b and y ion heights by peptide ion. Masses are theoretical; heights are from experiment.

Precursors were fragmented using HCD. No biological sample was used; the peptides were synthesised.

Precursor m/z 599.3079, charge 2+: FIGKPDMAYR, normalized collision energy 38
175.119 30 y1
261.160 8 b2
272.168 2 b5++
318.181 3 b3
376.673 3 y6++
409.219 3 y3
440.721 3 y7++
469.232 2 y8++
540.260 43 y4
655.287 8 y5
752.340 100 y6
880.435 3 y7
937.456 49 y8

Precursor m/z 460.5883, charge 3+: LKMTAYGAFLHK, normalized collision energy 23
147.113 10 y1
242.186 16 b2
272.666 8 y4++
273.159 3 b5++
284.172 8 y2
308.184 11 y5++
336.695 24 y6++
354.691 4 b6++
373.227 2 b3
383.202 2 b7++
397.256 10 y3
418.227 21 y7++
418.720 15 b8++
453.745 9 y8++
474.274 2 b4
504.269 15 y9++
544.324 22 y4
545.312 26 b5
569.789 100 y10++
615.361 10 y5
617.326 6 b11++
633.837 41 y11++
672.383 44 y6
708.375 5 b6
765.396 8 b7
835.446 9 y7
836.433 10 b8
906.483 6 y8
1007.531 3 y9

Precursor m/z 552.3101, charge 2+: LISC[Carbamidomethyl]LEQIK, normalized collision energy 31
147.113 31 y1
227.175 30 b2
260.197 10 y2
388.255 4 y3
395.710 3 y6++
474.238 5 b4
517.298 12 y4
630.382 8 y5
790.413 13 y6
877.445 100 y7
990.529 10 y8

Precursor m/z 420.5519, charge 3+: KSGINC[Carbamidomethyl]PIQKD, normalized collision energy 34
134.045 48 y1
193.624 1 b4++
195.603 1 y3++
216.134 12 b2
250.645 45 b5++
262.140 100 y2
273.156 16 b3
300.671 79 y5++
330.660 20 b6++
380.687 6 y6++
386.240 86 b4
390.198 67 y3
500.283 62 b5
503.282 35 y4
566.277 1 y10++
600.335 99 y5
660.313 32 b6
870.450 1 b8

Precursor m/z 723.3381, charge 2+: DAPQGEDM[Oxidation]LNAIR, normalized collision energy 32
175.119 39 y1
187.071 4 b2
288.203 17 y2
359.240 6 y3
412.183 10 b4
469.204 4 b5
581.780 4 y10++
586.367 10 y5
630.306 100 y11++
733.403 17 y6
848.429 18 y7
977.472 8 y8
1034.494 78 y9
1162.552 13 y10
1259.605 6 y11

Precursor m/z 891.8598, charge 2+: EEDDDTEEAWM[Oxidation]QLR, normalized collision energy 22
175.119 33 y1
259.092 11 b2
288.203 20 y2
374.119 4 b3
416.262 37 y3
489.146 6 b4
563.297 70 y4
604.173 14 b5
705.221 17 b6
749.376 100 y5
762.817 12 y12++
820.413 88 y6
827.339 4 y13++
834.264 18 b7
949.456 73 y7
963.306 20 b8
1034.343 25 b9
1078.499 54 y8
1179.546 33 y9
1220.423 14 b10
1294.573 16 y10
1367.458 7 b11
1409.600 11 y11
1495.517 4 b12
1524.627 18 y12
1608.601 9 b13

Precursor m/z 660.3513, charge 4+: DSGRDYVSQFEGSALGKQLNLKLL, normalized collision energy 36
132.102 17 y1
203.066 12 b2
245.186 31 y2
266.112 2 b5++
347.643 20 b6++
373.281 40 y3
397.177 29 b7++
416.189 9 b4
440.693 24 b8++
485.326 3 y8++
486.365 7 y4
504.723 14 b9++
513.837 22 y9++
531.216 29 b5
570.379 18 y10++
578.257 13 b10++
600.408 11 y5
605.898 12 y11++
649.414 9 y12++
677.924 68 y13++
694.279 100 b6
713.492 6 y6
742.446 37 y14++
793.348 97 b7
815.980 35 y15++
841.551 4 y7
880.009 4 y16++
880.380 27 b8
923.525 7 y17++
969.646 3 y8
1008.438 53 b9
1026.667 14 y9
1139.751 5 y10
1155.506 7 b10

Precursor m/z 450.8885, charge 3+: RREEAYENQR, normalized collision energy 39
157.108 21 b2++
175.119 100 y1
221.630 30 b3++
286.151 92 b4++
303.178 21 y2
321.670 19 b5++
403.201 46 b6++
417.220 70 y3
467.723 52 b7++
524.744 42 b8++
546.263 91 y4
588.773 8 b9++
597.779 8 y9++
709.326 39 y5
780.363 25 y6
909.406 7 y7

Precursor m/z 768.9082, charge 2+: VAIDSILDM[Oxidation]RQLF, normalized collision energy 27
166.086 7 y1
171.113 48 b2
279.170 13 y2
284.197 18 b3
399.224 26 b4
407.229 2 y3
469.742 2 y7++
486.256 32 b5
563.330 14 y4
565.797 8 b10++
569.800 3 y9++
599.340 25 b6
627.313 1 y10++
629.827 53 b11++
683.855 11 y11++
686.369 25 b12++
710.365 30 y5
712.424 8 b7
719.374 2 y12++
825.392 62 y6
827.451 4 b8
938.476 100 y7
974.486 2 b9
1051.560 22 y8
1130.587 7 b10
1138.593 33 y9
1253.620 51 y10
1258.646 14 b11
1366.703 13 y11
1371.730 1 b12
1437.741 3 y12

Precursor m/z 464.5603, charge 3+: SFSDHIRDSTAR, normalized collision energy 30
175.119 4 y1
235.108 5 b2
246.156 1 y2
322.140 1 b3
347.204 1 y3
353.186 2 y6++
409.728 4 y7++
422.209 1 b7++
434.236 4 y4
478.257 28 y8++
479.723 1 b8++
535.771 10 y9++
549.263 3 y5
574.226 1 b5
579.286 100 y10++
652.821 10 y11++

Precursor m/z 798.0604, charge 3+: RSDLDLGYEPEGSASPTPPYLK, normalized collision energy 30
147.113 6 y1
260.197 5 y2
309.186 2 y5++
359.167 4 b3
379.196 3 b7++
408.237 12 y7++
423.260 2 y3
451.753 3 y8++
460.727 2 b8++
472.251 4 b4
520.313 6 y4
525.249 2 b9++
573.775 1 b10++
587.278 21 b5
617.366 67 y5
638.296 1 b11++
666.807 1 b12++
672.346 38 y13++
700.362 17 b6
710.323 1 b13++
718.413 5 y6
757.384 49 b7
815.466 39 y7
902.498 31 y8
920.447 39 b8
973.535 13 y9
1049.490 100 b9
1060.567 6 y10
1117.589 18 y11
1123.534 1 b21++
1246.631 5 y12
1275.585 5 b11
1332.607 2 b12
1343.684 22 y13
1419.639 2 b13
1490.676 2 b14
1577.708 3 b15